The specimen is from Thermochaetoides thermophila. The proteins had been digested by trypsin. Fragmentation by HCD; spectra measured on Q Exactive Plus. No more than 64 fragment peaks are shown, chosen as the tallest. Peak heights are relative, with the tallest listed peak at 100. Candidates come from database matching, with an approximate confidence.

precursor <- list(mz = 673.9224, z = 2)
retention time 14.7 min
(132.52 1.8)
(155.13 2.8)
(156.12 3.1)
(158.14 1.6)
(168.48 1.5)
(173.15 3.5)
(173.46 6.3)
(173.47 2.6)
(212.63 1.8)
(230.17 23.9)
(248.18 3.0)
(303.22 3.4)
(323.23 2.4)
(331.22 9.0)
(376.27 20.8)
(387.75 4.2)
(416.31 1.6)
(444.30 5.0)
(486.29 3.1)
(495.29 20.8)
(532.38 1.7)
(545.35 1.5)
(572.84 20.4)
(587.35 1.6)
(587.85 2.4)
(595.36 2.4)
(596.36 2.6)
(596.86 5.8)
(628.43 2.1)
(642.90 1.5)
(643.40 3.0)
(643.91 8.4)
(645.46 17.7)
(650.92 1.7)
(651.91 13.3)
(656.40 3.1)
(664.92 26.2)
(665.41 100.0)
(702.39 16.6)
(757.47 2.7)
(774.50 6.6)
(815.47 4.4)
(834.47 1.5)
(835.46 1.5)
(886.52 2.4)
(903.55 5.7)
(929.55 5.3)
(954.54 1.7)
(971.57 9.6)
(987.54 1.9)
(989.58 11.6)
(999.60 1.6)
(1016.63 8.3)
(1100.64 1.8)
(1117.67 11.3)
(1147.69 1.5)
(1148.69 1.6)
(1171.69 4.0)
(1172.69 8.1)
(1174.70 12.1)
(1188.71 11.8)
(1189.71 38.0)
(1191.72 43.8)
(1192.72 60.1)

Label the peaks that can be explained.
376.27 y1; 532.38 y2; 645.46 y3; 774.50 y4; 387.75 y4^2; 903.55 y5; 1016.63 y6; 331.22 b1; 444.30 b2; 702.39 b4; 815.47 b5; 971.57 b6; 486.29 b6^2; 628.43 y3-17; 757.47 y4-17; 886.52 y5-17; 999.60 y6-17; 954.54 b6-17; 303.22 a1; 416.31 a2; 545.35 a3; 664.92 prec-18^2; 665.41 prec-17^2; 230.17 whole tag

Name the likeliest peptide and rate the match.
(+229.16)-TIEELRK(+229.16)
Chance of being right: 0.99

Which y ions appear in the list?
y1, y2, y3, y4, y5 and y6.